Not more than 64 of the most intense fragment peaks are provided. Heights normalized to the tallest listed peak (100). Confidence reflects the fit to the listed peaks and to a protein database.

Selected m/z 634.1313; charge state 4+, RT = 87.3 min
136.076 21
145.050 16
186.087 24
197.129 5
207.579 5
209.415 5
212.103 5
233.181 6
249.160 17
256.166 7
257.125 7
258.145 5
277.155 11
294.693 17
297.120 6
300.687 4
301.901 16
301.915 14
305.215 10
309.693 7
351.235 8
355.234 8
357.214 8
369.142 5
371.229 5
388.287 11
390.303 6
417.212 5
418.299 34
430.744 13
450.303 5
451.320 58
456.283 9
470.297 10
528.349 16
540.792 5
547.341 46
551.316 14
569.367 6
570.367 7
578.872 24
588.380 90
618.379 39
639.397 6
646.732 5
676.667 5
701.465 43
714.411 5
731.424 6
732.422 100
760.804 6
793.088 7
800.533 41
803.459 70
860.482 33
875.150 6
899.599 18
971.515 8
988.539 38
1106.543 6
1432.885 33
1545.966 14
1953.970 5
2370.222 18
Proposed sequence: (+304.21)-IEANAGQLYLTGVVVLHK(+304.21)
Confidence: almost certain
Explained intensity: 79%
Backbone bonds with an ion: 15 of 17
Measured neutral mass: 2532.496 Da
Fragment ions: 136.076 = imm(Y) | 186.087 = internal-AN | 249.160 = internal-LY-CO | 256.166 = internal-GVV | 257.125 = internal-ANA | 258.145 = internal-TGV | 277.155 = internal-LY | 294.693 = y2 2+ | 305.215 = cleaved tag | 351.235 = y3 2+ | 355.234 = internal-GVVV | 357.214 = internal-TGVV | 371.229 = internal-LTGV | 390.303 = a1 | 418.299 = b1 | 450.303 = y5 2+ | 451.320 = y1 | 528.349 = y7 2+ | 547.341 = b2 | 570.367 = y2-H2O | 578.872 = y8 2+ | 588.380 = y2 | 618.379 = b3 | 701.465 = y3 | 714.411 = b4-H2O | 732.422 = b4 | 800.533 = y4 | 803.459 = b5 | 860.482 = b6 | 899.599 = y5 | 971.515 = b7-NH3 | 988.539 = b7 | 1432.885 = y10 | 1545.966 = y11

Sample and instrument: Digestion protease: trypsin. Instrument | Q Exactive HF-X.